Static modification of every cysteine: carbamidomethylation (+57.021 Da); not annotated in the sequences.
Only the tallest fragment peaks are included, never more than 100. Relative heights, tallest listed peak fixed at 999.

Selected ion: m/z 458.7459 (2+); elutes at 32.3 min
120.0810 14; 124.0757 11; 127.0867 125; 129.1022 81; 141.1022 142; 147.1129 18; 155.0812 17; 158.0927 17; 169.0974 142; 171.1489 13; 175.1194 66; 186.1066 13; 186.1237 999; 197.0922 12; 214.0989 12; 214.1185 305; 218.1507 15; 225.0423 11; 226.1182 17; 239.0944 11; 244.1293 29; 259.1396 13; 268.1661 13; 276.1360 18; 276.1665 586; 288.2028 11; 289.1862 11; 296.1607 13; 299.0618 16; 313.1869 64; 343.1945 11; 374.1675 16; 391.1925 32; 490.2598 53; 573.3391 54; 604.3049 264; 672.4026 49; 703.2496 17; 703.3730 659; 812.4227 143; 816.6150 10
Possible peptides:
1. NVVNVDTR | 99%
Modifications: none; Matched intensity: 75%; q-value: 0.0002; Taxon: Felis catus; Neutral mass: 915.477 Da; Order taken from the database: N1-V2
What each peak is:
  158.0927 y1-NH3
  175.1194 y1
  186.1237 a2
  197.0922 b2-NH3
  214.1185 b2
  259.1396 y2-NH3
  276.1665 y2
  296.1607 b3-NH3
  313.1869 b3
  374.1675 y3-NH3
  391.1925 y3
  490.2598 y4
  604.3049 y5
  703.3730 y6

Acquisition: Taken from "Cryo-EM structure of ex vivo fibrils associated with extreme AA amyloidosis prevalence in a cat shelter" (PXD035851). Derived from Felis catus. The peptides result from digestion with trypsin. MS instrument: Q Exactive | fragmentation: HCD.